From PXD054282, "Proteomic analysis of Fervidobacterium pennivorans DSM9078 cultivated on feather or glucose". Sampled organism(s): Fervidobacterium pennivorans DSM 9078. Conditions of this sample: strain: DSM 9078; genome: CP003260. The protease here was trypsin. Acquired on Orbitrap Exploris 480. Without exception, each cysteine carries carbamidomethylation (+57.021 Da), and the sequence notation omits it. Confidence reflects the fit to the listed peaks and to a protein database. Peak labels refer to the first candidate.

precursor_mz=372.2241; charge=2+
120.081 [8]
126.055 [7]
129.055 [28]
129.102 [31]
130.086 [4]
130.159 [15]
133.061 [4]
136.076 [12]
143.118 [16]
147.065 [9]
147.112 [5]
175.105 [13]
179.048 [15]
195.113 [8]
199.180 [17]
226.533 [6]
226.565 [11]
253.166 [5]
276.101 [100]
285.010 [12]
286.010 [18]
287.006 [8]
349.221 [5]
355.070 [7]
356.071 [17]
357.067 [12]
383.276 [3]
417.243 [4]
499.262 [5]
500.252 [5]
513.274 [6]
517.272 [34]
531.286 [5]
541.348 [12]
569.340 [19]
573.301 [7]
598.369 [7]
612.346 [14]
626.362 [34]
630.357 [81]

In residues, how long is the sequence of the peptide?
Length: 7 residues.

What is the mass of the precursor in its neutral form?
742.434 Da = 2 × (m/z − 1.00728).

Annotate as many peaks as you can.
175.105 y2 +GV, 517.272 y5 +RGE, 630.357 y6 +L, 383.276 b3 +ILR, 569.340 b5 +GE, 626.362 b6 +G, 499.262 y5-H2O, 612.346 y6-H2O, 199.180 a2, 541.348 a5, 598.369 a6

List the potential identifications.
ILRGEGV (prob. 98%)

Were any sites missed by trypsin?
Missed cleavage count: 1; located after R3.

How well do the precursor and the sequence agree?
The mass error is -0.1 ppm, as the calculated m/z is 372.2241.

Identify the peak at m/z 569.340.
m/z 569.340 corresponds to b5, i.e. the first 5 residues (ILRGE), charge 1+.

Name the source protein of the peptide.
Sugar phosphate isomerase involved in capsule formation (Ferpe_1863, H9UEH0), residues 190 to 196.